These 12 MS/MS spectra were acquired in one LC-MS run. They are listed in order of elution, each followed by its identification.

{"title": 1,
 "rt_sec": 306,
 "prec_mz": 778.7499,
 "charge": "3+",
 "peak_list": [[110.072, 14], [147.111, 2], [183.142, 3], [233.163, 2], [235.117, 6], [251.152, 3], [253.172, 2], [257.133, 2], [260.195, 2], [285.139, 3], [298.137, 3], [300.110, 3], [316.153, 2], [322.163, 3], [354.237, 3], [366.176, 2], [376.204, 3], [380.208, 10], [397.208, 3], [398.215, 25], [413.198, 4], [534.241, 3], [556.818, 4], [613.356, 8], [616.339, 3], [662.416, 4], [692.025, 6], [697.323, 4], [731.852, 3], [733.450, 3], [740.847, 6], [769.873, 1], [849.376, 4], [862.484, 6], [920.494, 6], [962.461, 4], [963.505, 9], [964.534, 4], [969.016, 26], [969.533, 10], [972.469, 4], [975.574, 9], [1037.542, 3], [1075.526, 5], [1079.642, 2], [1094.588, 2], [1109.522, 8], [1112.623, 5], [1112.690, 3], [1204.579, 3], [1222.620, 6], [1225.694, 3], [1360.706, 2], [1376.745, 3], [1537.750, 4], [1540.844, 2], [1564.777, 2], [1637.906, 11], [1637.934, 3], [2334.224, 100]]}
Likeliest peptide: IFHPSDPLSDLHLEATTSLLK
Est. probability: 99%
Not ruled out: n/a
Labelled peaks: y1 (147.111) | y2 (260.195) | y6 (662.416) | y7 (733.450) | y8 (862.484) | y9 (975.574) | y10 (1112.623) | y10^2+ (556.818) | y11 (1225.694) | y11^2+ (613.356) | y14 (1540.844) | y15 (1637.906) | y17^2+ (920.494) | y18^2+ (969.016) | y19^2+ (1037.542) | b3 (398.215) | b6 (697.323) | b10 (1109.522) | b11 (1222.620) | b20^2+ (1094.588) | b3-18 (380.208) | b11-18 (1204.579) | b18-18^2+ (972.469) | a2 (233.163) | precursor (2334.224) | int HP (235.117) | int DLH (366.176) | immonium H (110.072)

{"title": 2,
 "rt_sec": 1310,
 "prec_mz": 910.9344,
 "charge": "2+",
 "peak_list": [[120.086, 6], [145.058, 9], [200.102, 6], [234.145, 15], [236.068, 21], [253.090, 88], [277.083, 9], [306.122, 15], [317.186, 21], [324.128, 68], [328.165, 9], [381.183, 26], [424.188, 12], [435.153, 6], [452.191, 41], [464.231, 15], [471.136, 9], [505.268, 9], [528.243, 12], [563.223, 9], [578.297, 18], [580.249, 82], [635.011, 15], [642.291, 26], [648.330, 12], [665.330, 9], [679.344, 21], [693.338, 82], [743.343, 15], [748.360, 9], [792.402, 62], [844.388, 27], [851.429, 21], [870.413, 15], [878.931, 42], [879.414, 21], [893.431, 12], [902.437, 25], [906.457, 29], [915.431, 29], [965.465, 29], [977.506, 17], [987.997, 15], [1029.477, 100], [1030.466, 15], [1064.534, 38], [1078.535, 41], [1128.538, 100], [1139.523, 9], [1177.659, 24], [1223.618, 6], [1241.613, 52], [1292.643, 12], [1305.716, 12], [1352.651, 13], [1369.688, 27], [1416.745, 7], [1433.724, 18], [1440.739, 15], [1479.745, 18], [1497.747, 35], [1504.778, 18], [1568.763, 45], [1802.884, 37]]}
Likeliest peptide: DHAQQIVNATTNFM[+15.9949]SK
Est. probability: 99%
Not ruled out: n/a
Labelled peaks: y2 (234.145) | y3 (381.183) | y4 (528.243) | y5 (642.291) | y6 (743.343) | y7 (844.388) | y8 (915.431) | y9 (1029.477) | y10 (1128.538) | y11 (1241.613) | y12 (1369.688) | y13 (1497.747) | y14 (1568.763) | b2 (253.090) | b3 (324.128) | b4 (452.191) | b5 (580.249) | b6 (693.338) | b7 (792.402) | b8 (906.457) | b10 (1078.535) | y3-64 (317.186) | y5-64 (578.297) | y6-64 (679.344) | y8-64 (851.429) | y10-64 (1064.534) | y11-18 (1223.618) | y12-17 (1352.651) | y13-18 (1479.745) | y14-64 (1504.778) | b3-18 (306.122) | b5-17 (563.223) | precursor-64^2+ (878.931) | precursor-17^2+ (902.437) | int AQ (200.102) | int AQQ (328.165)

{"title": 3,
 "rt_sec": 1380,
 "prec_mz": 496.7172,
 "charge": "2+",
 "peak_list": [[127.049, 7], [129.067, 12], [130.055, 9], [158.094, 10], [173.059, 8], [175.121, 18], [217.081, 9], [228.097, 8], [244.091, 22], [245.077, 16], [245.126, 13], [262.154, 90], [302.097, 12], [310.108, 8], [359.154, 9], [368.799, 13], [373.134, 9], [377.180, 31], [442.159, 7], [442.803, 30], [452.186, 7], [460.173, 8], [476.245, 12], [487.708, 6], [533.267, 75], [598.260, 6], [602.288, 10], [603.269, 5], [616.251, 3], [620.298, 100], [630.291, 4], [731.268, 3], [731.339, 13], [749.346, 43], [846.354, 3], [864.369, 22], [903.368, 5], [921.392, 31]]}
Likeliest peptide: AGDESGVDSR
Est. probability: 99%
Not ruled out: n/a
Labelled peaks: y1 (175.121) | y2 (262.154) | y3 (377.180) | y4 (476.245) | y5 (533.267) | y6 (620.298) | y7 (749.346) | y8 (864.369) | y9 (921.392) | b2 (129.067) | b3 (244.091) | b4 (373.134) | b5 (460.173) | b7 (616.251) | y1-17 (158.094) | y2-17 (245.126) | y6-18 (602.288) | y6-17 (603.269) | y7-18 (731.339) | y8-18 (846.354) | y9-18 (903.368) | y9-18^2+ (452.186) | b5-18 (442.159) | precursor-18^2+ (487.708) | int ES (217.081) | int DE (245.077) | int GDE (302.097) | int SGVD (359.154)

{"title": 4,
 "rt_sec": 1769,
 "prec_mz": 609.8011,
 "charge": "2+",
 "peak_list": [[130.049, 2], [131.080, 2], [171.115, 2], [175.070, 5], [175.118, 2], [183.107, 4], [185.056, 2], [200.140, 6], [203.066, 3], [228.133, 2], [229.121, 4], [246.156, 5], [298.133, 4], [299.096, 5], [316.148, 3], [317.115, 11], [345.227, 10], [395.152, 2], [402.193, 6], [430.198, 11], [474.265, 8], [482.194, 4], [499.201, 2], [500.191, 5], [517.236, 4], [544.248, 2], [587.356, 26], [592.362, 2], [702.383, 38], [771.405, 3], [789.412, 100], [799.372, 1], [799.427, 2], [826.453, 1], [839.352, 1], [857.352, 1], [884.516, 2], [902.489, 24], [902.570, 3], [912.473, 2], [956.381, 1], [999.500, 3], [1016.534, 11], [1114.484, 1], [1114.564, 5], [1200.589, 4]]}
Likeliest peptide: DSNLSDLEVAR
Est. probability: 99%
Not ruled out: n/a
Labelled peaks: y1 (175.118) | y2 (246.156) | y3 (345.227) | y4 (474.265) | y5 (587.356) | y6 (702.383) | y7 (789.412) | y8 (902.489) | y9 (1016.534) | b2 (203.066) | b3 (317.115) | b4 (430.198) | y7-18 (771.405) | y9-17 (999.500) | b2-18 (185.056) | b3-18 (299.096) | b5-17 (500.191) | b8-17 (857.352) | a2 (175.070) | int VA (171.115) | int NL-28 (200.140) | int NL (228.133) | int DL (229.121)

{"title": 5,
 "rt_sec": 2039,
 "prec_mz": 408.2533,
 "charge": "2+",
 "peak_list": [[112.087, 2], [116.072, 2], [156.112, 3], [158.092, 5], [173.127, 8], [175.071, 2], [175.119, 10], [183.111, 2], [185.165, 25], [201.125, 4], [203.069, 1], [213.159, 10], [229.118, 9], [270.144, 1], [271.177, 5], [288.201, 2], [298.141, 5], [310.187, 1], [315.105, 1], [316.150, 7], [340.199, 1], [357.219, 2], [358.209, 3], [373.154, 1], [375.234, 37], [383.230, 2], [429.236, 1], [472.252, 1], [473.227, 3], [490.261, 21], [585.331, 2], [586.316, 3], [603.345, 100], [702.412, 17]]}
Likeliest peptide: LVLDSLR
Est. probability: 99%
Not ruled out: n/a
Labelled peaks: y1 (175.119) | y2 (288.201) | y3 (375.234) | y4 (490.261) | y5 (603.345) | y6 (702.412) | b2 (213.159) | y1-17 (158.092) | y2-17 (271.177) | y3-17 (358.209) | y4-18 (472.252) | y5-18 (585.331) | y5-17 (586.316) | a2 (185.165) | int SL-28 (173.127) | int SL-18 (183.111) | int SL (201.125) | int LD (229.118) | int LDS-18 (298.141) | int LDS (316.150) | int LDSL (429.236) | immonium R-17 (112.087)

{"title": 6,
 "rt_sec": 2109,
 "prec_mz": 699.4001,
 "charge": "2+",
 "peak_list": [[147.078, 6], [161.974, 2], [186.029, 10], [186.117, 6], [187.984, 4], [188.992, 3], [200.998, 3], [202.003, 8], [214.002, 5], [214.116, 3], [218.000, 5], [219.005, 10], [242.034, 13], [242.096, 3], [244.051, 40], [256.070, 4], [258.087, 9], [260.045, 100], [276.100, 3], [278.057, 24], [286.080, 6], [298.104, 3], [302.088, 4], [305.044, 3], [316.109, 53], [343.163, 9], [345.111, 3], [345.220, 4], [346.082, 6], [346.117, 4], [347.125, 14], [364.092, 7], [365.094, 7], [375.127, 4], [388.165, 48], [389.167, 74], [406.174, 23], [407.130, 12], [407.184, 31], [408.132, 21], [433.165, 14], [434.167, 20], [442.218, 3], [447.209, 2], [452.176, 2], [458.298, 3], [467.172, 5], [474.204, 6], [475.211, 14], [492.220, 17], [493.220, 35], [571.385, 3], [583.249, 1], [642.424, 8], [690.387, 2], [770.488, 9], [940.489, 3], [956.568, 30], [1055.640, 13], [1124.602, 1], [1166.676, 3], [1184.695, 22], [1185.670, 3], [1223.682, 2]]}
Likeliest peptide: NVEVWQALLAVR
Est. probability: 90%
Not ruled out: n/a
Labelled peaks: y3 (345.220) | y5 (571.385) | y6 (642.424) | y7 (770.488) | y8 (956.568) | y9 (1055.640) | y10 (1184.695) | b2 (214.116) | b3 (343.163) | b8 (940.489) | b10 (1124.602) | b11 (1223.682) | y10-18 (1166.676) | precursor-18^2+ (690.387)

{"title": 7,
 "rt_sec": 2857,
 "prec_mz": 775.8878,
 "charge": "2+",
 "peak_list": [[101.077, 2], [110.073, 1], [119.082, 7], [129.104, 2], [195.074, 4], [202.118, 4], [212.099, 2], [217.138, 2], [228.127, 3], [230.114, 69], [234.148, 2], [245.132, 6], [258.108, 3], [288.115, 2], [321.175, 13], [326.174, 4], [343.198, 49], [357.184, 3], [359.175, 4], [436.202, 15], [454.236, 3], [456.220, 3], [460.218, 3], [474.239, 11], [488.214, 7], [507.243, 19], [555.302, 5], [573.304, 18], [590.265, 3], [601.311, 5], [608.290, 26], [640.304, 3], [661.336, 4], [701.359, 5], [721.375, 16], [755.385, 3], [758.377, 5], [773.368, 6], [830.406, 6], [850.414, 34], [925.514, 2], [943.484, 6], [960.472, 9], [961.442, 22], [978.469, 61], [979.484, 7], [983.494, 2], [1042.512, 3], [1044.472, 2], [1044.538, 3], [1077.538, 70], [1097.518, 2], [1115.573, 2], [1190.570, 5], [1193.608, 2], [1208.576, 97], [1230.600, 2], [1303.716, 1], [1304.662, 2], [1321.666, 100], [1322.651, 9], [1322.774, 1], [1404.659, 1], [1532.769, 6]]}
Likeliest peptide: TQIMVQELTADSSK
Est. probability: 99%
Not ruled out: n/a
Labelled peaks: y2 (234.148) | y3 (321.175) | y4 (436.202) | y5 (507.243) | y6 (608.290) | y7 (721.375) | y8 (850.414) | y9 (978.469) | y10 (1077.538) | y11 (1208.576) | y12 (1321.666) | y12^2+ (661.336) | b2 (230.114) | b3 (343.198) | b4 (474.239) | b5 (573.304) | b6 (701.359) | b7 (830.406) | b8 (943.484) | b9 (1044.538) | b10 (1115.573) | b11 (1230.600) | b13 (1404.659) | y1-18 (129.104) | y9-18 (960.472) | y9-17 (961.442) | y11-18 (1190.570) | y12-17 (1304.662) | b2-18 (212.099) | b3-17 (326.174) | b4-18 (456.220) | b5-18 (555.302) | a2 (202.118) | int IM-28 (217.138) | int IM (245.132) | int QE (258.108) | int MVQ (359.175) | int MVQE (488.214)

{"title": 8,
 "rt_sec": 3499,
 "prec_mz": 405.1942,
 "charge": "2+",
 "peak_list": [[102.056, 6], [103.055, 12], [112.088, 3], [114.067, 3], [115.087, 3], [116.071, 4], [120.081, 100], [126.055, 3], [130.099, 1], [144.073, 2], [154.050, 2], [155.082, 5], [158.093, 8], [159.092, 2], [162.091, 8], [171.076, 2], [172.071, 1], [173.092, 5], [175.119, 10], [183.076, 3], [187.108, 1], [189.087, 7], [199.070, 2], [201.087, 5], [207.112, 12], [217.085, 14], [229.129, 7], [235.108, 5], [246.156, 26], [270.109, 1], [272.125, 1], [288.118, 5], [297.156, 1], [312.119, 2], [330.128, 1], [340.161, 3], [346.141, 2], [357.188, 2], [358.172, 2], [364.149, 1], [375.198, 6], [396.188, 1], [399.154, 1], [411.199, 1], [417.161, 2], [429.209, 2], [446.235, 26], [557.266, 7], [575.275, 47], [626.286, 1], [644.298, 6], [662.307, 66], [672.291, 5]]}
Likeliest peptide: FSEAEAR
Est. probability: 99%
Not ruled out: n/a
Labelled peaks: y1 (175.119) | y2 (246.156) | y3 (375.198) | y4 (446.235) | y5 (575.275) | y6 (662.307) | b2 (235.108) | b3 (364.149) | y1-17 (158.093) | y2-17 (229.129) | y3-18 (357.188) | y3-17 (358.172) | y4-17 (429.209) | y5-18 (557.266) | y6-18 (644.298) | b3-18 (346.141) | a2 (207.112) | precursor-18^2+ (396.188) | int EA-28 (173.092) | int EA-18 (183.076) | int EA (201.087) | int SEA-18 (270.109) | int AEA (272.125) | int SEA (288.118) | int EAE-18 (312.119) | int EAE (330.128) | int SEAE (417.161) | immonium E (102.056) | immonium R-17 (112.088) | immonium F (120.081)

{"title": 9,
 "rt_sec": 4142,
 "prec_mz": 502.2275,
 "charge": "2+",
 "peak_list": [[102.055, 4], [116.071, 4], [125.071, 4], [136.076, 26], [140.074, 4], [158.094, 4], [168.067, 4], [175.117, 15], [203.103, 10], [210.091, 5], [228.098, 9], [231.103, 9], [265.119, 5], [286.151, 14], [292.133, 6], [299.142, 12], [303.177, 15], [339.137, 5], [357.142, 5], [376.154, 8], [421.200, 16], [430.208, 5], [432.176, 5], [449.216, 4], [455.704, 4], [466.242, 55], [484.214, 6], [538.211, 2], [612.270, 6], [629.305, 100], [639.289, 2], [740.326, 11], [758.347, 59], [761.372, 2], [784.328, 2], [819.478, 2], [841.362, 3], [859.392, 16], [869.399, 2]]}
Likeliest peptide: GSTEYYQR
Est. probability: 99%
Not ruled out: n/a
Labelled peaks: y1 (175.117) | y2 (303.177) | y3 (466.242) | y4 (629.305) | y5 (758.347) | y6 (859.392) | y6^2+ (430.208) | b5 (538.211) | y1-17 (158.094) | y2-17 (286.151) | y3-17 (449.216) | y4-17 (612.270) | y5-18 (740.326) | y6-18^2+ (421.200) | b3-18 (228.098) | b4-18 (357.142) | immonium E (102.055) | immonium Y (136.076)

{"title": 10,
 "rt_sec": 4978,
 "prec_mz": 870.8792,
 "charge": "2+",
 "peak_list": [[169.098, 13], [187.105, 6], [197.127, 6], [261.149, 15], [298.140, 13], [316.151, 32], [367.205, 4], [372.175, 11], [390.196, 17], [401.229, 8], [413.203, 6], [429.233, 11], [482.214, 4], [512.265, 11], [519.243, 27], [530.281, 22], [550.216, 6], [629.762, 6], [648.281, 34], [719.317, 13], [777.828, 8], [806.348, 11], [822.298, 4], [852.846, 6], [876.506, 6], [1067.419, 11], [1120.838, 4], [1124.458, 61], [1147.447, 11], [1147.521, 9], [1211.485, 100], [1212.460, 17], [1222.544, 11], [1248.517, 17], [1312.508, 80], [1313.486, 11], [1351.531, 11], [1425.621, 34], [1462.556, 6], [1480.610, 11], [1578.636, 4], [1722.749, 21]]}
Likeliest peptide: VSELTSGM[+15.9949]NSAEEENK
Est. probability: 99%
Not ruled out: n/a
Labelled peaks: y3 (390.196) | y4 (519.243) | y5 (648.281) | y6 (719.317) | y7 (806.348) | y9 (1067.419) | y10 (1124.458) | y11 (1211.485) | y12 (1312.508) | y13 (1425.621) | y14^2+ (777.828) | b2 (187.105) | b3 (316.151) | b4 (429.233) | b5 (530.281) | b12 (1222.544) | b14 (1480.610) | b2-18 (169.098) | b3-18 (298.140) | b5-18 (512.265)

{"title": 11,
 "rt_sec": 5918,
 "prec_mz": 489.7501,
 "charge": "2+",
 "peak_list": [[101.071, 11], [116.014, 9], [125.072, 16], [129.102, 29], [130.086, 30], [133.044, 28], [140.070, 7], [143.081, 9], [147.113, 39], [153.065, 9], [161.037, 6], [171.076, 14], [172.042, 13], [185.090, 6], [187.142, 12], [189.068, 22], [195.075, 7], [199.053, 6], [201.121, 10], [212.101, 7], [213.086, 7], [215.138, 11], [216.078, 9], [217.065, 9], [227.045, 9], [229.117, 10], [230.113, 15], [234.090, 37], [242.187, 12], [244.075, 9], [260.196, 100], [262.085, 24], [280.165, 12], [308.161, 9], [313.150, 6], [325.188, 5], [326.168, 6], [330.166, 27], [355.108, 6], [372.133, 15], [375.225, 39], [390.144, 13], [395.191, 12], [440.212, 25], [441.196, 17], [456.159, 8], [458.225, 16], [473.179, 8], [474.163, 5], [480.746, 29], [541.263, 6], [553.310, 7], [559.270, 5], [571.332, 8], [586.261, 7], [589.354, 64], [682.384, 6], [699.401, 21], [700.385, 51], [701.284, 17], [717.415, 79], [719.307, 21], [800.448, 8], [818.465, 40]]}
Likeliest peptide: C[+57.0215]TQTLDLK
Est. probability: 99%
Not ruled out: n/a
Labelled peaks: y1 (147.113) | y2 (260.196) | y3 (375.225) | y5 (589.354) | y6 (717.415) | y7 (818.465) | b2 (262.085) | b3 (390.144) | b6 (719.307) | y1-18 (129.102) | y1-17 (130.086) | y2-18 (242.187) | y6-18 (699.401) | y6-17 (700.385) | y7-18 (800.448) | b2-18 (244.075) | b3-18 (372.133) | b4-18 (473.179) | b4-17 (474.163) | b5-18 (586.261) | b6-18 (701.284) | a1 (133.044) | a2 (234.090) | precursor-18^2+ (480.746) | int TL-28 (187.142) | int LD-28 (201.121) | int TQ-18 (212.101) | int TL (215.138) | int LD (229.117) | int TQ (230.113) | int TLD (330.166) | int QTLD (458.225) | immonium Q (101.071)

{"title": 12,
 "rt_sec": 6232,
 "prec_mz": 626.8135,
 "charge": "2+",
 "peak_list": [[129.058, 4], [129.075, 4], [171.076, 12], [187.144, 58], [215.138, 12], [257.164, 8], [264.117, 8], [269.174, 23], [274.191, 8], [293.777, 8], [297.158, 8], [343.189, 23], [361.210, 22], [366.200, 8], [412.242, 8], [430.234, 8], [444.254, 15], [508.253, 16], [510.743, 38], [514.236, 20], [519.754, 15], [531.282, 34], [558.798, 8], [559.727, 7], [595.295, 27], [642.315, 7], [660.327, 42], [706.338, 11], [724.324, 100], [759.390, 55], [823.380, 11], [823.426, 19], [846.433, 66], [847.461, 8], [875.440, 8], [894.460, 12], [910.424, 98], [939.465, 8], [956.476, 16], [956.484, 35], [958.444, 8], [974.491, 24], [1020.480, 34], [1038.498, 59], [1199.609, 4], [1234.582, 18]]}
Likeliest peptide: TLQSVESM[+15.9949]SVR
Est. probability: 99%
Not ruled out: n/a
Labelled peaks: y2 (274.191) | y4 (508.253) | y5 (595.295) | y6 (724.324) | y8 (910.424) | y9 (1038.498) | y9^2+ (519.754) | b2 (215.138) | b4 (430.234) | y2-17 (257.164) | y6-18 (706.338) | y9-18 (1020.480) | y9-18^2+ (510.743) | a2 (187.144)

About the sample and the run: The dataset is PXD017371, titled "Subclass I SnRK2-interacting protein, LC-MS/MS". Sample origin: Arabidopsis thaliana. Subclass I SnRK2-GFP or GFP-only expressing Arabidopsis seedlings were treated with mannitol and immunoprecipitated with anti-GFP beads to find interacting proteins. Identified by LC-MS/MS, with GFP-only plants as the control for nonspecific binders. The sample: material: seedlings, GFP immunoprecipitate; extract: anti-GFP co-immunoprecipitation. Digestion enzyme: trypsin. MS/MS acquired on TripleTOF 5600.